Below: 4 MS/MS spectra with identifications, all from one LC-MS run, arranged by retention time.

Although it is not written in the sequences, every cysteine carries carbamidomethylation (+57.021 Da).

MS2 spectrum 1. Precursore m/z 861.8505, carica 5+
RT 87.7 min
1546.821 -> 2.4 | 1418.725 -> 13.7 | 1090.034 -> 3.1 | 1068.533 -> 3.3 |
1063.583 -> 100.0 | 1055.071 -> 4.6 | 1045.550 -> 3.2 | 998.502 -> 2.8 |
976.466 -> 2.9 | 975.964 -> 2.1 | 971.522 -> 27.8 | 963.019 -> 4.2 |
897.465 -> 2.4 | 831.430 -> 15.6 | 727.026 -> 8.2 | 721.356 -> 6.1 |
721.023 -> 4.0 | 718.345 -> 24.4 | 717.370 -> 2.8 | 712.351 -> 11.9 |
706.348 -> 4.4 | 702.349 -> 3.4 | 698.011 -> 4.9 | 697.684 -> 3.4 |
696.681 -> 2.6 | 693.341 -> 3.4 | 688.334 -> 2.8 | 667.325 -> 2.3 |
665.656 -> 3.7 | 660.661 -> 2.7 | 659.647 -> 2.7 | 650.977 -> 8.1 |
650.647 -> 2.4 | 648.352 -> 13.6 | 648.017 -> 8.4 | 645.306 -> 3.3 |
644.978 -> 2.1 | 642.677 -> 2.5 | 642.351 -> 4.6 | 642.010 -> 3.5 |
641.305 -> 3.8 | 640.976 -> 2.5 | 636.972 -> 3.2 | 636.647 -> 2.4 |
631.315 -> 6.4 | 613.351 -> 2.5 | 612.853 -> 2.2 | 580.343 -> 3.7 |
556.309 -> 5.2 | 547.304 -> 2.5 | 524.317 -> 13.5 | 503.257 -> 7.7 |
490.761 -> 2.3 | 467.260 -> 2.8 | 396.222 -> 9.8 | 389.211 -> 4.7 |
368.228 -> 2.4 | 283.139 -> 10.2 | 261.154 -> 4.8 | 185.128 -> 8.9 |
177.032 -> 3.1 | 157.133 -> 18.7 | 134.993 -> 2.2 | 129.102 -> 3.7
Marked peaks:
| m/z | ion |
|---|---|
| 1063.583 | y20²⁺ |
| 971.522 | y18²⁺ |
| 718.345 | y7 |
| 157.133 | int(AL-CO) |
| 831.430 | y8 |
| 1418.725 | y13 |
| 648.352 | y18³⁺ isotope |
| 524.317 | int(PGQLK) |
| 283.139 | int(PGQ) |
| 396.222 | int(LPGQ) |
| 185.128 | int(AL) |
| 648.017 | y18³⁺ |
| 503.257 | y5 |
| 631.315 | y6 |
| 261.154 | y3 |
| 389.211 | y4 |
| 1055.071 | y20-NH3²⁺ |
| 129.102 | y1-H2O |
| 897.465 | b7 |
| 1546.821 | y14 |
Putative peptide: (+43.01)-YISLIYTNYEAGKDDYVKALPGQLKPFETLLSQNQGGK
Confidence: good, 90%
Matched intensity: 66%
Protein: Glutathione S-transferase P (GSTP1, P09211)
Residues: 104-141
Protein's organism: Homo sapiens
Order taken from the database: Y1-T7, N8-K18, A19-L20, P21-L24, P26-L30, G36-K38

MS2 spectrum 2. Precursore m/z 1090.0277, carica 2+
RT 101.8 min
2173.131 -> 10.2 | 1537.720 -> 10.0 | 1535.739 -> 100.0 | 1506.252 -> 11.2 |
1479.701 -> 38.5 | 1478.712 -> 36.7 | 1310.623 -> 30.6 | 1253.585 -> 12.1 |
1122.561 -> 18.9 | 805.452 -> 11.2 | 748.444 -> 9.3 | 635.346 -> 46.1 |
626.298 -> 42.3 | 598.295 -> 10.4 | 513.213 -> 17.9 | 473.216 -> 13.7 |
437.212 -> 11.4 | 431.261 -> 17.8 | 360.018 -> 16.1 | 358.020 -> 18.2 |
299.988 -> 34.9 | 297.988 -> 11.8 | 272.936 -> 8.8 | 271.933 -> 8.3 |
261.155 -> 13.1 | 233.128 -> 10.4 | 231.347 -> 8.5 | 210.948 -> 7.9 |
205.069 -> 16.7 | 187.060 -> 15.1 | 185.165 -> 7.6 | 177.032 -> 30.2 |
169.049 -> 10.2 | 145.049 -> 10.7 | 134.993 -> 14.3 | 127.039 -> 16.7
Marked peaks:
| m/z | ion |
|---|---|
| 1535.739 | y16 |
| 635.346 | y6 |
| 626.298 | b7-NH3 |
| 1478.712 | y15 |
| 1310.623 | y13 |
| 1122.561 | y11 |
| 513.213 | b6-NH3 |
| 431.261 | y4 |
| 261.155 | y2 |
| 1253.585 | y12 |
| 805.452 | y8 |
| 748.444 | y7 |
Putative peptide: GIGMGNIGPAGMGMEGIGFGINK isolated at M+1
Confidence: good, 90%
Matched intensity: 50%
Protein: Heterogeneous nuclear ribonucleoprotein M (HNRNPM, P52272)
Residues: 323-345
Protein's organism: Homo sapiens
Order taken from the database: G1-I7, P9-A10, G13-E15, G18-F19, G20-I21, N22-K23

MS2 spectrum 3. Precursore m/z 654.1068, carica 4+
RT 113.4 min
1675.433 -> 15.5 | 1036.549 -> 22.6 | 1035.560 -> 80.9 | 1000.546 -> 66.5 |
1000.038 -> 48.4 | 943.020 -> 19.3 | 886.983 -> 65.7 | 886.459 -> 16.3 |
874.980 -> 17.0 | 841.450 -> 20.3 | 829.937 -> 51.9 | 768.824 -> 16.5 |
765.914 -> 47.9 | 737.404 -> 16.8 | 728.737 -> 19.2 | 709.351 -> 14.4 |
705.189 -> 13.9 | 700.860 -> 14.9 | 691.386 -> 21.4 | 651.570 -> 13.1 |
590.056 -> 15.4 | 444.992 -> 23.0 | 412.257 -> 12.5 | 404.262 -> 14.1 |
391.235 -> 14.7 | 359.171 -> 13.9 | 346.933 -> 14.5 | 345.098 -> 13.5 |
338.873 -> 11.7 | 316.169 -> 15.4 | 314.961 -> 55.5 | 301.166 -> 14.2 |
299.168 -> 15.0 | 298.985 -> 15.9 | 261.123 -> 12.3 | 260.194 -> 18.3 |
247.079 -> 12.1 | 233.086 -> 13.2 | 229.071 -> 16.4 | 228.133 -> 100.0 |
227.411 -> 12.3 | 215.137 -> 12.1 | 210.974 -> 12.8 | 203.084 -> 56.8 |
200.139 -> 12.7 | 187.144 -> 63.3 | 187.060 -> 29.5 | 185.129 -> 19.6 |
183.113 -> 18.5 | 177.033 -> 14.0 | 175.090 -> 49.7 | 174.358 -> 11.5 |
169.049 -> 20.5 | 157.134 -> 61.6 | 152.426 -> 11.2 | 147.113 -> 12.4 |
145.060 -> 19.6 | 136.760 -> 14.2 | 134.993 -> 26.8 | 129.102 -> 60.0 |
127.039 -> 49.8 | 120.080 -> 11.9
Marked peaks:
| m/z | ion |
|---|---|
| 228.133 | b3 |
| 1035.560 | y17²⁺ |
| 1000.546 | y16²⁺ isotope |
| 129.102 | y1-H2O |
| 829.937 | y13²⁺ |
| 1000.038 | y16²⁺ |
| 765.914 | y12²⁺ |
| 841.450 | b9 |
| 943.020 | y15²⁺ |
| 260.194 | y2 |
| 316.169 | int(MAL) |
| 299.168 | int(LAN) |
| 700.860 | y11-NH3²⁺ |
| 391.235 | y3 |
| 359.171 | b4 |
| 200.139 | a3 |
| 147.113 | y1 |
Putative peptide: AGVMALANLLQIQRHDDYLVMLK isolated at M+1
Confidence: good, 90%
Matched intensity: 38%
Protein: RNA transcription, translation and transport factor protein (RTRAF, Q9Y224)
Residues: 132-154
Protein's organism: Homo sapiens
Order taken from the database: A1-V3, A5-L6, I12-V20

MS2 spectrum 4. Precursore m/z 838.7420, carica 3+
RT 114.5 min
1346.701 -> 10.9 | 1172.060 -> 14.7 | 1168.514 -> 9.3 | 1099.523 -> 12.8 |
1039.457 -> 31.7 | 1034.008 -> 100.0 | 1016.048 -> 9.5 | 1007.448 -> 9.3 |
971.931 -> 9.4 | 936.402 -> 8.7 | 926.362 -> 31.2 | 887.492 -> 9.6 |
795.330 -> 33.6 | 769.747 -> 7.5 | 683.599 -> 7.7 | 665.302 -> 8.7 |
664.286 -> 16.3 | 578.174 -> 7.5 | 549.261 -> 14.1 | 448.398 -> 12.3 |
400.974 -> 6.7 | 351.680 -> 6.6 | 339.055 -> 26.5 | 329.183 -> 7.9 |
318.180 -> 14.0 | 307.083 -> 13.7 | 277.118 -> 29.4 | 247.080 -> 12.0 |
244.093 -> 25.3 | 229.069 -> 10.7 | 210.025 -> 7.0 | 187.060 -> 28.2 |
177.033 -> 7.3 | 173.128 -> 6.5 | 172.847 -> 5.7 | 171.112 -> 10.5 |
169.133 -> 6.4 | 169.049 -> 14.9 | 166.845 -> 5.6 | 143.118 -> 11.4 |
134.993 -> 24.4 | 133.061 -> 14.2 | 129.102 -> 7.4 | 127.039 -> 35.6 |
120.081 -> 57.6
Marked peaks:
| m/z | ion |
|---|---|
| 1034.008 | y18²⁺ |
| 120.081 | immonium F |
| 795.330 | y7 |
| 1039.457 | y9 |
| 926.362 | y8 |
| 277.118 | int(FE) |
| 664.286 | y6 |
| 1172.060 | y20²⁺ |
| 549.261 | y5 |
| 318.180 | b3 |
| 143.118 | a2 |
| 1346.701 | b12 |
| 171.112 | b2 |
| 329.183 | int(SIQ) |
Putative peptide: GIFEPFGRIESIQLMMDSETGR isolated at M+1
Confidence: good, 90%
Matched intensity: 50%
Protein: RNA-binding protein 39 (RBM39, Q14498)
Residues: 268-289
Protein's organism: Homo sapiens
Order taken from the database: G1-I2, P5-I12, S18-R22

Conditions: The sample was obtained from Homo sapiens. Conditions of this sample: strain: HEK293; material: cells; method: affinity purification LC-MS/MS, Q Exactive; treatment: Nematostella GW182 full-length bait. Proteolysis: trypsin. Fragmentation was done with HCD.